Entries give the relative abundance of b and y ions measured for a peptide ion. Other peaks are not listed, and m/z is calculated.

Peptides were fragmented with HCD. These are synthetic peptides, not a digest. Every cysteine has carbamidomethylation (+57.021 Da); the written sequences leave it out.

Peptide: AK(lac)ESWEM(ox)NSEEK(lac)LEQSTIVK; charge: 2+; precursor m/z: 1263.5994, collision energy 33
147.113	21	y_1
246.181	20	y_2
272.160	100	b_2
359.265	14	y_3
401.203	34	b_3
488.235	13	b_4
547.345	35	y_5
675.404	20	y_6
804.446	45	y_7
917.530	26	y_8
1117.646	20	y_9

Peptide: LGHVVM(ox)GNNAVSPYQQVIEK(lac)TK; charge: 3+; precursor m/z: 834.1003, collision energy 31
147.113	28	y_1
171.113	27	b_2
248.160	30	y_2
289.163	2	y_4++
308.172	24	b_3
345.705	1	y_5++
395.239	2	y_6++
407.240	15	b_4
412.708	3	b_8++
448.277	26	y_3
469.729	60	b_9++
505.248	100	b_10++
506.309	25	b_5
523.298	2	y_8++
554.782	1	b_11++
577.319	45	y_4
598.298	17	b_12++
604.830	2	y_9++
646.824	1	b_13++
653.344	72	b_6
653.356	72	y_10++
690.403	54	y_5
696.872	17	y_11++
789.472	32	y_6
824.408	13	b_8
856.415	12	b_16++
917.530	39	y_7
938.451	20	b_9
962.491	2	b_18++
1009.488	47	b_10
1045.589	26	y_8
1047.530	1	y_18++
1108.557	44	b_11
1177.594	21	b_21++
1195.589	23	b_12
1208.652	19	y_9
1292.642	1	b_13
1305.705	20	y_10
1392.737	27	y_11
1455.705	1	b_14
1491.805	10	y_12
1923.974	1	b_18

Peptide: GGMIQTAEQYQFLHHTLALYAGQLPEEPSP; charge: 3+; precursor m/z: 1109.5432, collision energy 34
116.071	55	y_1
203.103	52	y_2
246.091	37	b_3
300.155	100	y_3
359.175	16	b_4
429.198	8	y_4
487.233	4	b_5
558.241	2	y_5
588.281	5	b_6
655.293	45	y_6
659.318	4	b_7
768.377	8	y_7
788.361	5	b_8
896.436	3	y_8
916.419	3	b_9
921.933	5	b_16++
930.468	12	y_17++
978.475	8	b_17++
987.010	2	y_18++
1013.994	15	b_18++
1070.536	15	b_19++
1079.483	3	b_10
1152.068	9	b_20++
1187.586	13	b_21++
1216.097	13	b_22++
1280.126	18	b_23++
1336.668	10	b_24++
1420.698	23	y_25++
1449.716	3	b_26++
1467.694	2	b_13
1484.727	3	y_26++
1604.753	4	b_14
1741.812	3	b_15

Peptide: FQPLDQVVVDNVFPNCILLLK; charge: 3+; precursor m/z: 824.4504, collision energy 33
147.113	19	y_1
260.197	12	y_2
276.134	48	b_2
373.187	6	b_3
373.281	9	y_3
485.791	30	y_8++
486.365	16	y_4
559.326	15	y_9++
599.449	5	y_5
601.298	4	b_5
729.357	20	b_6
759.480	9	y_6
828.425	32	b_7
873.523	12	y_7
927.493	24	b_8
970.575	100	y_8
1026.562	6	b_9
1117.644	58	y_9
1141.589	4	b_10
1216.712	5	y_10
1255.632	5	b_11
1445.782	8	y_12
1544.850	4	y_13
1643.919	4	y_14

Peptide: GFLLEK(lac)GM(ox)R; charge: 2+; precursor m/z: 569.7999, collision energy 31
175.119	91	y_1
205.097	94	b_2
318.181	78	b_3
322.154	8	y_2
379.176	28	y_3
411.213	7	y_6++
431.265	3	b_4
467.755	8	y_7++
541.289	1	y_8++
560.308	6	b_5
579.292	28	y_4
708.334	100	y_5
760.424	5	b_6
821.419	91	y_6
934.503	42	y_7

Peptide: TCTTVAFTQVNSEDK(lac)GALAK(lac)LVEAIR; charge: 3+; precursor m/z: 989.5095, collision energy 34
175.119	71	y_1
288.203	17	y_2
359.240	36	y_3
488.283	46	y_4
587.351	56	y_5
700.435	58	y_6
900.551	65	y_7
971.588	100	y_8
1084.672	57	y_9
1155.710	30	y_10
1212.731	94	y_11
1412.847	18	y_12
1527.874	19	y_13
1656.917	6	y_14
1743.949	9	y_15
1857.992	11	y_16

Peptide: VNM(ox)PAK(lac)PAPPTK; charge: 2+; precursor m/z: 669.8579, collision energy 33
147.113	9	y_1
214.119	34	b_2
248.160	4	y_2
345.213	9	y_3
361.154	21	b_3
365.184	1	b_6++
442.266	89	y_4
489.785	13	y_9++
513.303	4	y_5
529.244	3	b_5
563.302	7	y_10++
610.356	58	y_6
729.360	4	b_6
810.472	14	y_7
881.509	9	y_8
978.562	100	y_9
1125.597	5	y_10

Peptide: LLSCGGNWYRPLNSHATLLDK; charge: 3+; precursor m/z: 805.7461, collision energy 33
147.113	17	y_1
227.175	35	b_2
262.140	13	y_2
314.207	11	b_3
375.224	11	y_3
488.308	10	y_4
589.356	14	y_5
660.393	13	y_6
764.418	7	y_13++
797.452	5	y_7
857.457	6	y_14++
878.423	10	b_15++
914.479	8	y_15++
942.989	14	y_16++
964.465	13	b_17++
971.500	45	y_17++
1051.516	20	y_18++
1095.031	100	y_19++
1151.573	12	y_20++

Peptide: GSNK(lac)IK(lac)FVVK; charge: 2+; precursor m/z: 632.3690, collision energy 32
145.061	12	b_2
147.113	72	y_1
246.181	45	y_2
259.104	15	b_3
345.250	15	y_3
386.714	2	b_6++
403.263	2	y_6++
459.220	45	b_4
492.318	43	y_4
503.321	16	y_7++
509.782	2	b_8++
572.304	9	b_5
692.434	100	y_5
772.420	55	b_6
805.518	85	y_6
919.488	1	b_7
1005.634	21	y_7
1018.557	1	b_8
1119.677	6	y_8